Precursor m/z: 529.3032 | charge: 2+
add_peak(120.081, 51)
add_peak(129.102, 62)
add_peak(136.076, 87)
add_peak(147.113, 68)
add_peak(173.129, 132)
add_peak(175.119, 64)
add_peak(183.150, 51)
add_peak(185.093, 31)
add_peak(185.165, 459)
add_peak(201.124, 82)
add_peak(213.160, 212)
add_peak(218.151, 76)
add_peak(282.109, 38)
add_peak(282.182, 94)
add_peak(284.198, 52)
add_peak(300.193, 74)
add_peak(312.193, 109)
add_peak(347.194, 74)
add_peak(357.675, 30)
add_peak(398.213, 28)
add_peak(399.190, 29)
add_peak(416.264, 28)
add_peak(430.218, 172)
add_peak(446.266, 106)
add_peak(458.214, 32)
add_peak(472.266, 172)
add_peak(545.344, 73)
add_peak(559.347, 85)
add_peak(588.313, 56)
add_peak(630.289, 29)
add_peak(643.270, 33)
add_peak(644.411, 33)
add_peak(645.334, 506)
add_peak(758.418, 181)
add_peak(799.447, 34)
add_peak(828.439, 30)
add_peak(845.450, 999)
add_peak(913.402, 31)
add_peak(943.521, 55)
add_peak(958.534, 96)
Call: VLSIGD(+57.02)GIAR
Certainty: 75%
Also possible: anything else (25%)
Observed mass: 1056.592 Da
Peak assignments: internal LS-CO 173.129, y1 175.119, a2 185.165, internal LS 201.124, b2 213.160, b3-H2O 282.182, b3 300.193, y4 416.264, y5 588.313, y6 645.334, y7 758.418, y8 845.450, y9 958.534

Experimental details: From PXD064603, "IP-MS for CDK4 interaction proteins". Species of origin: Homo sapiens. Conditions of this sample: strain: HEK-293T; material: cells; genotype: Flag empty vector; treatment: anti-Flag immunoprecipitation; time: 48 h after transfection; extract: Flag M2-agarose pull-down, SDS-PAGE. Peptides were generated by digestion with trypsin. Run on Orbitrap Fusion Lumos, fragmented with HCD.